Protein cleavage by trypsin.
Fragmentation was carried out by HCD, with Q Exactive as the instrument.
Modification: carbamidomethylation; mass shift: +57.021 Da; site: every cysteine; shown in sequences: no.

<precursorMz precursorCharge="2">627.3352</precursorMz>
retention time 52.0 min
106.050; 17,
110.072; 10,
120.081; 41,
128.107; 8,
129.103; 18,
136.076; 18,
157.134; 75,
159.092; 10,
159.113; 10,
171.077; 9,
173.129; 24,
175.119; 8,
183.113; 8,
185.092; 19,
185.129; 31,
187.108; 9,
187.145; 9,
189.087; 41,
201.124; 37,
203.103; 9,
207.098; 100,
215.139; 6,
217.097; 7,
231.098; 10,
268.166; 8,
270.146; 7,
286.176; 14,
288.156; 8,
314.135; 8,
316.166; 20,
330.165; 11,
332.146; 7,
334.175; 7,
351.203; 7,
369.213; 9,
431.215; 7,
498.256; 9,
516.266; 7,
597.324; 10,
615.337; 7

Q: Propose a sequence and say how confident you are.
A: ALTTEVFSVVTS, confident, 99%

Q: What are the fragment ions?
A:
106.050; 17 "y1",
110.072; 10 "n/a",
120.081; 41 "imm F",
128.107; 8 "n/a",
129.103; 18 "n/a",
136.076; 18 "n/a",
157.134; 75 "a2",
159.092; 10 "n/a",
159.113; 10 "internal-SV-CO",
171.077; 9 "n/a",
173.129; 24 "internal-VT-CO",
175.119; 8 "n/a",
183.113; 8 "internal-VT-H2O",
185.092; 19 "internal-TT-H2O",
185.129; 31 "b2",
187.108; 9 "internal-SV",
187.145; 9 "internal-LT-CO",
189.087; 41 "y2-H2O",
201.124; 37 "internal-VT",
203.103; 9 "internal-TT",
207.098; 100 "y2",
215.139; 6 "internal-LT",
217.097; 7 "n/a",
231.098; 10 "internal-TE",
268.166; 8 "b3-H2O",
270.146; 7 "n/a",
286.176; 14 "b3",
288.156; 8 "y3-H2O",
314.135; 8 "internal-TTE-H2O",
316.166; 20 "internal-VFS-H2O",
330.165; 11 "internal-TEV",
332.146; 7 "internal-TTE",
334.175; 7 "internal-VFS",
351.203; 7 "n/a",
369.213; 9 "b4-H2O",
431.215; 7 "internal-TTEV",
498.256; 9 "b5-H2O",
516.266; 7 "b5",
597.324; 10 "b6-H2O",
615.337; 7 "b6"

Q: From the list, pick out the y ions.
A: y1 and y2.